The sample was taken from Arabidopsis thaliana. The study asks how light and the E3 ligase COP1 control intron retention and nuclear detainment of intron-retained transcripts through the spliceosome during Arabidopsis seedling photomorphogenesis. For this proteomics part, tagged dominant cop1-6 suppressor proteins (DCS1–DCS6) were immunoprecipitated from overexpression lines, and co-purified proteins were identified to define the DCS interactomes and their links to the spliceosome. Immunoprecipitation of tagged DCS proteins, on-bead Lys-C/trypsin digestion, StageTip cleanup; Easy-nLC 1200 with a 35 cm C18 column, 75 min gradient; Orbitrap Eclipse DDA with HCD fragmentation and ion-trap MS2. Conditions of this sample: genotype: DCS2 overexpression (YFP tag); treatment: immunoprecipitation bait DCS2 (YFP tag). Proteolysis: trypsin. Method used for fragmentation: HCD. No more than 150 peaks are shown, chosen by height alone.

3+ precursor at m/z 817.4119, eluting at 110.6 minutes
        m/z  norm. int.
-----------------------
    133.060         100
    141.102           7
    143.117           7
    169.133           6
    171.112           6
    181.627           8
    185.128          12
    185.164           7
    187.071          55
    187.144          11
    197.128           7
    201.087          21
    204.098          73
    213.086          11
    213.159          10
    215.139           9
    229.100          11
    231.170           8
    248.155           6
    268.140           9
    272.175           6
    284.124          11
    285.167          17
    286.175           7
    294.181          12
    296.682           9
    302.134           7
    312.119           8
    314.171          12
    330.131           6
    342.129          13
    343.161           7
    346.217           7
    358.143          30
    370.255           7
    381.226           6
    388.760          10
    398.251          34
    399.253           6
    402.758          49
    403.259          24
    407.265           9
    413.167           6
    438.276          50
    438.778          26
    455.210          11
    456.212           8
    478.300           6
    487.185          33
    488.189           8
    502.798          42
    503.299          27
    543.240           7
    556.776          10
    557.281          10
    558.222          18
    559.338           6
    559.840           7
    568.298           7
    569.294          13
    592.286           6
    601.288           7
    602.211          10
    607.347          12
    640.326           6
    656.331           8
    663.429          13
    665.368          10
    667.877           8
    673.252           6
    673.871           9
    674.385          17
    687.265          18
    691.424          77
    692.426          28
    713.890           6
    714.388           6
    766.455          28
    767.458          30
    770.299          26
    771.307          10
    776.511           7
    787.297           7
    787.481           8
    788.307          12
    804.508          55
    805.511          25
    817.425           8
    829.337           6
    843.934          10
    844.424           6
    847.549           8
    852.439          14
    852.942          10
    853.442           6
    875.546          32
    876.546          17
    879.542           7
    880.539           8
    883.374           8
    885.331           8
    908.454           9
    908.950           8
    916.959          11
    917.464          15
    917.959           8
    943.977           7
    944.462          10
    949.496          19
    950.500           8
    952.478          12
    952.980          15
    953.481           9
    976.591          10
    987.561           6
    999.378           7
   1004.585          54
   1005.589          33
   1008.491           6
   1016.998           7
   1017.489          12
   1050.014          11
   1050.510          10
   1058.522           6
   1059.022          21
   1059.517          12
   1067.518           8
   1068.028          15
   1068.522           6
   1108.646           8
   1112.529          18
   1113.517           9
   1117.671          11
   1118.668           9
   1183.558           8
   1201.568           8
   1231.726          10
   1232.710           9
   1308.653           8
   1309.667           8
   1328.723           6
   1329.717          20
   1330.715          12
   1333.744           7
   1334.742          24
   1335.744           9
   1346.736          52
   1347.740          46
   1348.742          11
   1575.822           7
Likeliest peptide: QRIPPVLAELNDPMEEAETIAN (confidence 0.99)
Formula: C105H172N28O37S
Calculated mass: 2449.2159 Da
Share of listed intensity explained: 75%
Bonds covered: 18 of 21
Termini: one end was not made by the enzyme
Order not shown by the fragments: Q1-R2, P13-E15
Ion assignments:
- y1+, 133.060
- b6+, 691.424
- y2+, 204.098
- y2-NH3+, 187.071
- b7+, 804.508
- b9+, 1004.585
- b12+, 1346.736
- b8++, 438.276
- b7++, 402.758
- b12+ isotope, 1347.740
- b9++, 502.798
- b3+, 398.251
- b9+ isotope, 1005.589
- internal PMEE, 487.185
- b8+, 875.546
- internal PME, 358.143
- b6+ isotope, 692.426
- b9++ isotope, 503.299
- b8++ isotope, 438.778
- b7+ isotope, 805.511
- b7++ isotope, 403.259
- internal AE, 201.087
- b19-NH3++, 1059.022
- b12-NH3+, 1329.717
- internal PMEEAE, 687.265
- internal PMEEA, 558.222
- b8+ isotope, 876.546
- b2+, 285.167
- b16++ isotope, 917.464
- b19++ isotope, 1068.028
- b17++ isotope, 952.980
- b15++, 852.439
- a6+, 663.429
- internal PPV, 294.181
- b11-H2O++, 607.347
- b17++, 952.478
- b12-NH3+ isotope, 1330.715
- internal LA, 185.128
- b19-NH3++ isotope, 1059.517
- internal LAE, 314.171
- internal TI-CO, 187.144
- b16++, 916.959
- internal PM, 229.100
- internal DP, 213.086
- b10+, 1117.671
- b12+ 2nd isotope, 1348.742
- internal AET-H2O, 284.124
- a9+, 976.591
- b15-NH3++, 843.934
- internal VL, 213.159
- b15++ isotope, 852.942
- b12-NH3++, 665.368
- b11+, 1231.726
- b10+ isotope, 1118.668
- b5++, 296.682
- b2-NH3+, 268.140
- internal TI, 215.139
- internal IPPV, 407.265
- b16-NH3++, 908.454
- b17++ 2nd isotope, 953.481
- b12++, 673.871
- a8+, 847.549
- b16++ 2nd isotope, 917.959
- b16-NH3++ isotope, 908.950
- internal PMEE isotope, 488.189
- internal EEA-H2O, 312.119
- b19++, 1067.518
- b7-NH3+, 787.481
- internal TIA, 286.175
- internal VL-CO, 185.164
- b6++, 346.217
- a3+, 370.255
- b17-NH3++, 943.977
- b18++, 1016.998
- y6-NH3+, 601.288
- internal LND, 343.161
- b10++ isotope, 559.840
- internal PV, 197.128
- internal AET, 302.134
- a7+, 776.511
- b19-H2O++, 1058.522
- b10++, 559.338
- b15++ 2nd isotope, 853.442
- internal PV-CO, 169.133
- b9-NH3+, 987.561
- internal EEA, 330.131
- b3-NH3+, 381.226
- internal PPVLA, 478.300
- b13-NH3++ isotope, 714.388
- b12-H2O+, 1328.723
- b18-NH3++, 1008.491
- b19++ 2nd isotope, 1068.522
- b4++, 248.155
- b13-NH3++, 713.890
- b3+ isotope, 399.253